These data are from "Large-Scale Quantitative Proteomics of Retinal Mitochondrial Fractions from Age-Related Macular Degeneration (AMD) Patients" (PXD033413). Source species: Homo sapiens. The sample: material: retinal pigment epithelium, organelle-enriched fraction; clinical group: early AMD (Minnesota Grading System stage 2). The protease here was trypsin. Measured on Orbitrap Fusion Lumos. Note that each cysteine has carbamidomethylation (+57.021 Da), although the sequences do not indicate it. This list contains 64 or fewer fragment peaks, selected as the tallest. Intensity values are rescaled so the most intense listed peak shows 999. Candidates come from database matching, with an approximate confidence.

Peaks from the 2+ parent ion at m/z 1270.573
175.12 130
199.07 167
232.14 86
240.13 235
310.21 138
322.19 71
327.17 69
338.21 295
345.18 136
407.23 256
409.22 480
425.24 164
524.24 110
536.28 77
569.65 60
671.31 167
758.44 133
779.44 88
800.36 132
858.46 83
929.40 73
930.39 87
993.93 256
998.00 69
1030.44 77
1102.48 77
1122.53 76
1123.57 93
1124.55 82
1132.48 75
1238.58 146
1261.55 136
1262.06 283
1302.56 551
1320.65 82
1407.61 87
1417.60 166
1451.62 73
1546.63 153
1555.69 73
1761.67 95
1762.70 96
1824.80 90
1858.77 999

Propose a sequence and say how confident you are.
{"(pyro)-QLISEKPSQEDGNTTEEFDSFR": 0.99}

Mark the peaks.
* 175.12 = y1 +R
* 322.19 = y2 +F
* 409.22 = y3 +S
* 524.24 = y4 +D
* 671.31 = y5 +F
* 800.36 = y6 +E
* 929.40 = y7 +E
* 1030.44 = y8 +T
* 1302.56 = y11 +GNT
* 1417.60 = y12 +D
* 1546.63 = y13 +E
* 1858.77 = y16 +PSQ
* 993.93 = y17 2+ +K
* 338.21 = b3 +(pyro)-QLI
* 425.24 = b4 +S
* 779.44 = b7 +EKP
* 1123.57 = b10 +SQE
* 1238.58 = b11 +D
* 407.23 = b4-H2O
* 536.28 = b5-H2O
* 310.21 = a3
* 1261.55 = parent-H2O 2+
* 1262.06 = parent-NH3 2+
* 327.17 = internal SEK-H2O
* 345.18 = internal SEK

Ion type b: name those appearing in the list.
b3, b4, b7, b10 and b11.

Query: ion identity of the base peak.
The annotation at m/z 1858.77 is y16, which stands for the last 16 residues (PSQEDGNTTEEFDSFR), charge 1+.